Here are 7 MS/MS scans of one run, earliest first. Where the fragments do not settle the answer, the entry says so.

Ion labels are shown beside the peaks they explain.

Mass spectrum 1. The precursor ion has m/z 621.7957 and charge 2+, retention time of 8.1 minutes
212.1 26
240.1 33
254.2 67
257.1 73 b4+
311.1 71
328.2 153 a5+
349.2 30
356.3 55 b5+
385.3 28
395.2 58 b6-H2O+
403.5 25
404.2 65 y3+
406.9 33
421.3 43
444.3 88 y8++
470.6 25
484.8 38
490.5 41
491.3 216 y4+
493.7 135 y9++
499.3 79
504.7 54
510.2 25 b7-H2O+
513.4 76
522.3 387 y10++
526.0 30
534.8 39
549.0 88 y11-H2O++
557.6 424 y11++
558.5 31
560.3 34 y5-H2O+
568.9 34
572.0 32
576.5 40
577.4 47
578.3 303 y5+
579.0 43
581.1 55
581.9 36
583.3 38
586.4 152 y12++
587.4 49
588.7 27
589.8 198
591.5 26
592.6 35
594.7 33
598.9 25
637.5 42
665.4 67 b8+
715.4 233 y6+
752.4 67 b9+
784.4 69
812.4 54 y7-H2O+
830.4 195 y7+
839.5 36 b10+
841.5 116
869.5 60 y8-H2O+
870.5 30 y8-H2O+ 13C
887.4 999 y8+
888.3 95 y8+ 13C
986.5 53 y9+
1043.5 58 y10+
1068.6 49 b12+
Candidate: AGAGVGS[Formyl]HSSTQR
Match confidence: 0.90
Molecular formula: C48H79N19O20
Monoisotopic mass: 1241.5749 Da
Bond coverage: 11 of 12

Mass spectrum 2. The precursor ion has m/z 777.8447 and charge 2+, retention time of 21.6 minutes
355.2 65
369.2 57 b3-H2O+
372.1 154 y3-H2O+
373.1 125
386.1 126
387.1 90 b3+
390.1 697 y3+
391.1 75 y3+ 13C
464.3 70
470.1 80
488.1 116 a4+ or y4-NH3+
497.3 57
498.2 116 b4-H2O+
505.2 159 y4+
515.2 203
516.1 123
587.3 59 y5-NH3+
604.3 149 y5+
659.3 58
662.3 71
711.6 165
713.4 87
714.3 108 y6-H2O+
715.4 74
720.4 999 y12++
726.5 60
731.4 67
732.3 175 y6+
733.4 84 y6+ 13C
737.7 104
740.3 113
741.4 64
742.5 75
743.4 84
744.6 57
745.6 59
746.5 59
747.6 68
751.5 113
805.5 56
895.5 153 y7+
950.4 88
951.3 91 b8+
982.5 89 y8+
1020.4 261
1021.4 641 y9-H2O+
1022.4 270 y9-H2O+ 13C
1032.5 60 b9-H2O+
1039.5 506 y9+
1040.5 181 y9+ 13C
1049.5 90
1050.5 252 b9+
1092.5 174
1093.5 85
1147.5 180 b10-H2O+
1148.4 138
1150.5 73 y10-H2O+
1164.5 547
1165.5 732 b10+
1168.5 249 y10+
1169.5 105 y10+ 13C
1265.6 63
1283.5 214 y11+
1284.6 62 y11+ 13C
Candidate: N[Deamidated]RDEGSYQVDQSR
Match confidence: 0.90
Next best: NRDEGSYQVDQSR picked at isotope +1 [0.10]
Molecular formula: C61H95N21O27
Monoisotopic mass: 1553.6706 Da
Bond coverage: 10 of 12

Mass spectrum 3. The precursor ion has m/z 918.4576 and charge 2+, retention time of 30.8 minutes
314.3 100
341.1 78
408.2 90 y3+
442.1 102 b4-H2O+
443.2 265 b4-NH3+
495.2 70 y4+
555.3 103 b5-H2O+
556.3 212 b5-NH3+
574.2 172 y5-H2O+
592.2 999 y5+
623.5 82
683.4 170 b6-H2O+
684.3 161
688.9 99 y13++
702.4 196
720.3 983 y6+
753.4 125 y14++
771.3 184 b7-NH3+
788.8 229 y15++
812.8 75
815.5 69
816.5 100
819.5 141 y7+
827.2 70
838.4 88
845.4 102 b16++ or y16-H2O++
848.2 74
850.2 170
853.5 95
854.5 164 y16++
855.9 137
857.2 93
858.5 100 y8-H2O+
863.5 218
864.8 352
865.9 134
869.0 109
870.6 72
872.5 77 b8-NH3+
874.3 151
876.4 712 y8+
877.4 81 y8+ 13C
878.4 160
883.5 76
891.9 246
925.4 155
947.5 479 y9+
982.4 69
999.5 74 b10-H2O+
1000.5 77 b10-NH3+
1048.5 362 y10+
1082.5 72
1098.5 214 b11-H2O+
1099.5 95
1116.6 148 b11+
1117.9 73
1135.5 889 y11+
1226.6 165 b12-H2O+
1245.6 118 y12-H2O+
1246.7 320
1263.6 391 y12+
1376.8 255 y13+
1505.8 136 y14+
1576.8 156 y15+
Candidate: QMAEIQSTAGVKPSC[Propionamide]SK
Match confidence: 0.70

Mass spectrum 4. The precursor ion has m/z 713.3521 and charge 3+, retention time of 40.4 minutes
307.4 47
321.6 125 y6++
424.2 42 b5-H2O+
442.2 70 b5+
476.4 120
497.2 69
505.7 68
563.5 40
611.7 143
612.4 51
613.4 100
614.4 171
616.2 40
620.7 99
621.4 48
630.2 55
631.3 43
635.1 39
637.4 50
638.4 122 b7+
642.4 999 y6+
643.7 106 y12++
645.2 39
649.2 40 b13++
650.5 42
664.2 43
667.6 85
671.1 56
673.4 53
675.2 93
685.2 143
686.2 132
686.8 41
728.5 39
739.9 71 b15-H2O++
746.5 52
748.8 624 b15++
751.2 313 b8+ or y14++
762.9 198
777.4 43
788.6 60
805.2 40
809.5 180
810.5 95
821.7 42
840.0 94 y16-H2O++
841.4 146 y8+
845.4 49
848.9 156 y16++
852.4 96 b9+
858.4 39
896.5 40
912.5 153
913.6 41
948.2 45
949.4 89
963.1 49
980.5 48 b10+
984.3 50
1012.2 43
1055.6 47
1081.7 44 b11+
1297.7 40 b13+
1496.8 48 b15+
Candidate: GPASEPVLTQTSEQAPSS[Formyl]APR
Match confidence: 0.20
Next best: GPASEPVLTQTSEQAPS[Formyl]SAPR [0.20]
Positional isomers that this scan does not fully resolve.

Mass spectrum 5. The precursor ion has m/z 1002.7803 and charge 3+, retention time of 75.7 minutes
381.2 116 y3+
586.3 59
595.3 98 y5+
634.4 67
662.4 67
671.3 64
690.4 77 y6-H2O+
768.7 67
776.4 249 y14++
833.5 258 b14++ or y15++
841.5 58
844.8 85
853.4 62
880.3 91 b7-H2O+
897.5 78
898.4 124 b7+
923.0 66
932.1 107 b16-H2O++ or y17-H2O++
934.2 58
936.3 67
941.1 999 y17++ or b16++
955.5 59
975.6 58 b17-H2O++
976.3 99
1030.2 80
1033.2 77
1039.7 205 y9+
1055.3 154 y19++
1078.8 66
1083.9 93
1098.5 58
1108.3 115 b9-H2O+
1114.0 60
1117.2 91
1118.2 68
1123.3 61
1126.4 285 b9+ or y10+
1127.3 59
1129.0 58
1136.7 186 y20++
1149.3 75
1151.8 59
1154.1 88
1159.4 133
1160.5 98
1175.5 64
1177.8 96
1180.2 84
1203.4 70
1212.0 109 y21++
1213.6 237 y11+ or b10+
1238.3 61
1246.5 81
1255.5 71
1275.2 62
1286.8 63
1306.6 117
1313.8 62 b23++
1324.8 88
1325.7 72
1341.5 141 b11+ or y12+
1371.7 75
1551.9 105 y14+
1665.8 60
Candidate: GSEYFC[Trioxidation]YDLSQNPIQSSSDEITLSFK
Match confidence: 0.35

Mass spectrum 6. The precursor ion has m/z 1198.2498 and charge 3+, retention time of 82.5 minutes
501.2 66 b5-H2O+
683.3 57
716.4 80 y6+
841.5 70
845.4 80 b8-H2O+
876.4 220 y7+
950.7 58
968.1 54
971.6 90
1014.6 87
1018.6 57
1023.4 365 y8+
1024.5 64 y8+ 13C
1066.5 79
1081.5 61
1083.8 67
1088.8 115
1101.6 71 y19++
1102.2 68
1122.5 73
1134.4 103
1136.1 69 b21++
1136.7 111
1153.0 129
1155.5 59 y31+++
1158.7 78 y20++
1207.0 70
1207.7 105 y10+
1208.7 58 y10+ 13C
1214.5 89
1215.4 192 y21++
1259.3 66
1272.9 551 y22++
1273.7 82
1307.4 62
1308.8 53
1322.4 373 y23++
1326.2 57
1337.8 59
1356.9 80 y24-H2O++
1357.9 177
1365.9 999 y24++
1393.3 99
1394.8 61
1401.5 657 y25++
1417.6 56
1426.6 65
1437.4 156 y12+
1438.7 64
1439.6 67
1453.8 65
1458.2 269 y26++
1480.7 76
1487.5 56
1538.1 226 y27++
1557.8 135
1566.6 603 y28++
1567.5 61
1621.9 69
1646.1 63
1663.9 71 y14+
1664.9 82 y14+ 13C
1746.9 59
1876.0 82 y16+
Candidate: EGFQGC[Carbamidomethyl]LASVDLNGRLPDLIS[Formyl]DALFC[Carbamidomethyl]NGQIER
Match confidence: 0.90
Molecular formula: C153H242N44O52S2
Monoisotopic mass: 3591.7086 Da
Bond coverage: 19 of 31

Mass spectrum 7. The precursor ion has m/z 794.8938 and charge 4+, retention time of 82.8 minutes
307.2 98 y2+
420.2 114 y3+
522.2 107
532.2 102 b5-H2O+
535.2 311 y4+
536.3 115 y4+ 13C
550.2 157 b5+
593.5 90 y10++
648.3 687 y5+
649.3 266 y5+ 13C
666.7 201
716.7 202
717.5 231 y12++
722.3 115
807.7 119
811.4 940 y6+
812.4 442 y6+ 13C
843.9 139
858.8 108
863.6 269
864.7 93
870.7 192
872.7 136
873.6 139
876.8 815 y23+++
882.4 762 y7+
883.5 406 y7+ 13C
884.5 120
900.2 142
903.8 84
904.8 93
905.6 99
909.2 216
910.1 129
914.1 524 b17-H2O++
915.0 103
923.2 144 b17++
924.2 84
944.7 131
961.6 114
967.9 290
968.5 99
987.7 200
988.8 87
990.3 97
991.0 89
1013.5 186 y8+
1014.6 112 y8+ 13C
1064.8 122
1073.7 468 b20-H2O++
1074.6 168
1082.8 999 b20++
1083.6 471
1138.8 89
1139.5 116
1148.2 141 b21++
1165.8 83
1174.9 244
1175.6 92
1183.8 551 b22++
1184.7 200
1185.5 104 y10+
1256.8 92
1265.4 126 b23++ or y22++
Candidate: YLSSVPSNFIGHLQSLTFN[Deamidated]GMAYIDLC[Carbamidomethyl]K
Match confidence: 0.80

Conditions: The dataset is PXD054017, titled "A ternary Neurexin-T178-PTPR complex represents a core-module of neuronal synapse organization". Species listed for the study: Mus musculus and Rattus norvegicus. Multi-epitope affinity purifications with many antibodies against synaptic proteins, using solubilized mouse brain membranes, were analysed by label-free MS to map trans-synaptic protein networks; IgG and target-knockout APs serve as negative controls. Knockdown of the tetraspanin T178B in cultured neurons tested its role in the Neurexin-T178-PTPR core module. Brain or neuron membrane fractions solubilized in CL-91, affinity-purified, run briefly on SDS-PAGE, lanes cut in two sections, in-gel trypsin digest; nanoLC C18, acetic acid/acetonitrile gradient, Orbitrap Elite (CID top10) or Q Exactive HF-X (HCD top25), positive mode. Experimental condition: material: brain membrane fraction; treatment: affinity purification with anti-NRX1-3; method: Orbitrap Elite, CID top10. The enzyme used for digestion was trypsin. The spectra were recorded with CID fragmentation. Fragments were measured at unit resolution, so match them within 0.5 m/z.